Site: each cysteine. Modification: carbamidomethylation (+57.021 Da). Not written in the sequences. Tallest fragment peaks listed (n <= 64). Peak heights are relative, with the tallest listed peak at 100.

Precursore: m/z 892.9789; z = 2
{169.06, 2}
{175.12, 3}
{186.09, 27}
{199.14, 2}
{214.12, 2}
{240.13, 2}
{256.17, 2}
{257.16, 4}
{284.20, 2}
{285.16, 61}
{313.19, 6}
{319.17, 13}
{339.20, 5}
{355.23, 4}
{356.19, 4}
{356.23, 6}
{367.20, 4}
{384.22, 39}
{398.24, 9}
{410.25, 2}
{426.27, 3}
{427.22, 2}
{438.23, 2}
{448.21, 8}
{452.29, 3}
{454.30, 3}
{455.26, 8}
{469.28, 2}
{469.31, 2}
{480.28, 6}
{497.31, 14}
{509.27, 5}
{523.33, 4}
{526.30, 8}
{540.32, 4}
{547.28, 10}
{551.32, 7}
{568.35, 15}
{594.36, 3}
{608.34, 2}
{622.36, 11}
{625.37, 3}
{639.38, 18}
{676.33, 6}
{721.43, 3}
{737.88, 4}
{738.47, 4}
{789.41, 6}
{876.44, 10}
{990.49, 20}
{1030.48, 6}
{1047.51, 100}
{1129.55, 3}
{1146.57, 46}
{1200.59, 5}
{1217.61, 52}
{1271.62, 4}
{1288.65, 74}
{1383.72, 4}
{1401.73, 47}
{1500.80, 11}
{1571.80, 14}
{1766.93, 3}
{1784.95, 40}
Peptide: ANVVIAAVGNSLEVEGSR (0.98)
Monoisotopic mass: 1783.9428 Da | Matched intensity: 88% | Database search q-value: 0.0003 | Protein match: Protein DJ-1 homolog A (DJ1A, Q9FPF0) | Residues: 239-256 | Measured neutral mass: 1783.943 Da
Matched peaks:
{169.06, 2} (b2-NH3)
{175.12, 3} (y1)
{186.09, 27} (b2)
{199.14, 2} (internal VV)
{214.12, 2} (internal NV)
{240.13, 2} (?)
{256.17, 2} (internal IAA)
{257.16, 4} (a3)
{284.20, 2} (internal VIA)
{285.16, 61} (b3)
{313.19, 6} (internal NVV)
{319.17, 13} (y3)
{339.20, 5} (?)
{355.23, 4} (internal VIAA)
{356.19, 4} (?)
{356.23, 6} (a4)
{367.20, 4} (b4-NH3)
{384.22, 39} (b4)
{398.24, 9} (?)
{410.25, 2} (?)
{426.27, 3} (internal NVVI)
{427.22, 2} (?)
{438.23, 2} (?)
{448.21, 8} (y4)
{452.29, 3} (?)
{454.30, 3} (?)
{455.26, 8} (?)
{469.28, 2} (?)
{469.31, 2} (a5)
{480.28, 6} (b5-NH3)
{497.31, 14} (b5)
{509.27, 5} (?)
{523.33, 4} (?)
{526.30, 8} (?)
{540.32, 4} (?)
{547.28, 10} (y5)
{551.32, 7} (b6-NH3)
{568.35, 15} (b6)
{594.36, 3} (?)
{608.34, 2} (?)
{622.36, 11} (b7-NH3)
{625.37, 3} (?)
{639.38, 18} (b7)
{676.33, 6} (y6)
{721.43, 3} (b8-NH3)
{737.88, 4} (?)
{738.47, 4} (?)
{789.41, 6} (y7)
{876.44, 10} (y8)
{990.49, 20} (y9)
{1030.48, 6} (y10-NH3)
{1047.51, 100} (y10)
{1129.55, 3} (y11-NH3)
{1146.57, 46} (y11)
{1200.59, 5} (y12-NH3)
{1217.61, 52} (y12)
{1271.62, 4} (y13-NH3)
{1288.65, 74} (y13)
{1383.72, 4} (y14-H2O)
{1401.73, 47} (y14)
{1500.80, 11} (y15)
{1571.80, 14} (?)
{1766.93, 3} (?)
{1784.95, 40} (parent)

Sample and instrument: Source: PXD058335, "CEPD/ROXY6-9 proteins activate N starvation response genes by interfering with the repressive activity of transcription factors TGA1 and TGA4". Sample organism: Arabidopsis thaliana. Conditions of this sample: strain: Col-0; material: root; treatment: biotin 150 µM, 1 h; extract: streptavidin pull-down of biotinylated proteins. Proteins were proteolysed with trypsin. Measurements were performed with Q Exactive HF as the instrument. Fragment m/z values are singly charged equivalents where a charge could be assigned, and as recorded otherwise.